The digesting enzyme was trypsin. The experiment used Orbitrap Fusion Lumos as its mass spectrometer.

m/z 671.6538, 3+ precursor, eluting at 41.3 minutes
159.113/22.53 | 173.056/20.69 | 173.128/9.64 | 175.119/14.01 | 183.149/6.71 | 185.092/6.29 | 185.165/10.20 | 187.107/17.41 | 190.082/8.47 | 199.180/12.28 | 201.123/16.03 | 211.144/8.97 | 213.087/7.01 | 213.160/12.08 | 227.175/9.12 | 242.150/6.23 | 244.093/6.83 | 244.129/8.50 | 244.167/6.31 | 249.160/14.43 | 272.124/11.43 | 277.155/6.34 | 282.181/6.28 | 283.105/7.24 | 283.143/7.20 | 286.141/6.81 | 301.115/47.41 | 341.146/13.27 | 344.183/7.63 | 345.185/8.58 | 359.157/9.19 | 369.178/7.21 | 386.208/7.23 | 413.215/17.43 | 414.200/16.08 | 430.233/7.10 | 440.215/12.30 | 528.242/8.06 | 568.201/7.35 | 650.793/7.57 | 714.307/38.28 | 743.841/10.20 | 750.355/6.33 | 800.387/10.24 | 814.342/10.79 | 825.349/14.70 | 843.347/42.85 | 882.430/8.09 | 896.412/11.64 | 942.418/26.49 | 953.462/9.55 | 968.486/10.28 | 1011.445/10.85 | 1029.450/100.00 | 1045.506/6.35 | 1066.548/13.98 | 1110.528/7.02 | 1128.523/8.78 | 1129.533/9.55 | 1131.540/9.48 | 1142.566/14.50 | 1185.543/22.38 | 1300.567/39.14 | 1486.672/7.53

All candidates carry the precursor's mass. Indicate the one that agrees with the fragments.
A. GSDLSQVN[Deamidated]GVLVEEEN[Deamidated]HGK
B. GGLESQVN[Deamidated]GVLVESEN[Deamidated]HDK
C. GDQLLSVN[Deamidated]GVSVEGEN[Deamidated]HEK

Answer: C

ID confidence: 99%
Peak assignments:
159.113	internal-SV-28
173.056	b2
173.128	internal-LS-28
187.107	internal-SV
199.180	internal-LL-28
201.123	internal-LS
227.175	internal-LL
242.150	internal-QL
244.093	internal-DQ
244.129	internal-GVS
272.124	internal-VN[Deamidated]G
283.105	b3-18
286.141	internal-VEG
301.115	b3
359.157	internal-SVN[Deamidated]G
413.215	y3
414.200	b4
528.242	y4
650.793	y12(2+)
714.307	y6
743.841	y14(2+)
800.387	y15(2+)
843.347	y7
942.418	y8
1011.445	y9-18
1029.450	y9
1128.523	y10
1129.533	y10 13C
1185.543	y11
1300.567	y12
1486.672	y14